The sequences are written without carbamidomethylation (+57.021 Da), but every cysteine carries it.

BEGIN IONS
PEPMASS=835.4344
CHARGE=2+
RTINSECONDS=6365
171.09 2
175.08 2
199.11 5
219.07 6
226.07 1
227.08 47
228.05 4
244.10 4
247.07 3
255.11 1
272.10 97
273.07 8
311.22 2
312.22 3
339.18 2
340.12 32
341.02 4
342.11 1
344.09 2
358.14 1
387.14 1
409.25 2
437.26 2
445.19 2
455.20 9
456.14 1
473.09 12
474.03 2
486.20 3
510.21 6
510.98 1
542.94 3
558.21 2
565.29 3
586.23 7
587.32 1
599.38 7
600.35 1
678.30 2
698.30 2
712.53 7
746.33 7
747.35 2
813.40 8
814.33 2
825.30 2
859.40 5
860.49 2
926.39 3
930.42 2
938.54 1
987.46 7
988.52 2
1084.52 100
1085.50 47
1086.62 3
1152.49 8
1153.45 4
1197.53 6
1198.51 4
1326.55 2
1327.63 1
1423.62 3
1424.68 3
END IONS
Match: DMPELPGAIFIVDPR
Assignment confidence: 99%
Not ruled out: none close
Modified residues: none | Formula: C76H120N18O22S | Share of listed intensity explained: 66% | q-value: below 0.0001 | Protein match: Small ribosomal subunit protein uS2 (rpsB, D6GRX9) | Residues: 154-168 | Protein's organism: Filifactor alocis | Stretches of unproven order: D1-M2, G7-A8, F10-I11
Annotated peaks: 175.08 y1; 272.10 y2; 387.14 y3; 486.20 y4; 746.33 y6; 859.40 y7; 987.46 y9; 1084.52 y10; 542.94 y10++; 1197.53 y11; 1423.62 y13; 712.53 y13++; 247.07 b2; 344.09 b3; 473.09 b4; 586.23 b5; 455.20 b4-H2O; 219.07 a2; 445.19 a4; 558.21 a5; 456.14 b4-H2O iso1; 474.03 b4 iso1; 587.32 b5 iso1; 747.35 y6 iso1; 860.49 y7 iso1; 988.52 y9 iso1; 1085.50 y10 iso1; 1198.51 y11 iso1; 1424.68 y13 iso1

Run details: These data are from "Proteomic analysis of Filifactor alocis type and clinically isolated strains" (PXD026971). Organism(s): Filifactor alocis. The peptides come from proteins digested with trypsin. The instrument in this experiment was Orbitrap Fusion; ions were fragmented by HCD. The fragment scans are low resolution (about ±0.5 m/z).